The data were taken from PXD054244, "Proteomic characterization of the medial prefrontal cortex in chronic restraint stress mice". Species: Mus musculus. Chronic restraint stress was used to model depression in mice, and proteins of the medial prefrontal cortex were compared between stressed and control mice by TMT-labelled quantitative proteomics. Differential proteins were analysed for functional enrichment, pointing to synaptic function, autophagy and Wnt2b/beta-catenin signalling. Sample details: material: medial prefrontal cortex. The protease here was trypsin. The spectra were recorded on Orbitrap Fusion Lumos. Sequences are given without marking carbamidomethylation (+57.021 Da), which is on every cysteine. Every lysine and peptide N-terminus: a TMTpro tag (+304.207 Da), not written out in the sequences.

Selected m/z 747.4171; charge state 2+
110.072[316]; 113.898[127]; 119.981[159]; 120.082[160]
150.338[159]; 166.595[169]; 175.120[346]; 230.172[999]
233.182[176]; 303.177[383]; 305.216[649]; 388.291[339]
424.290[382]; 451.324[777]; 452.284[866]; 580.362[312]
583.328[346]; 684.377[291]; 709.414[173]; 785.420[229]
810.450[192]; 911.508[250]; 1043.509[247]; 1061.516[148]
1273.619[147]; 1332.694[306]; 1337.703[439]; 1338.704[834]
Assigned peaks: 451.324 is y1 +K; 580.362 is y2 +E; 709.414 is y3 +E; 810.450 is y4 +T; 911.508 is y5 +T; 452.284 is b1 +F; 583.328 is b2 +M; 684.377 is b3 +T; 785.420 is b4 +T; 1043.509 is b6 +EE; 424.290 is a1; 120.082 is immonium F; 305.216 is intact tag
Ranking:
- FMTTEEK - almost certain, 99%
Theoretical neutral mass: 1492.8093 Da | Share of listed intensity explained: 49% | Bonds covered: 6 of 6 | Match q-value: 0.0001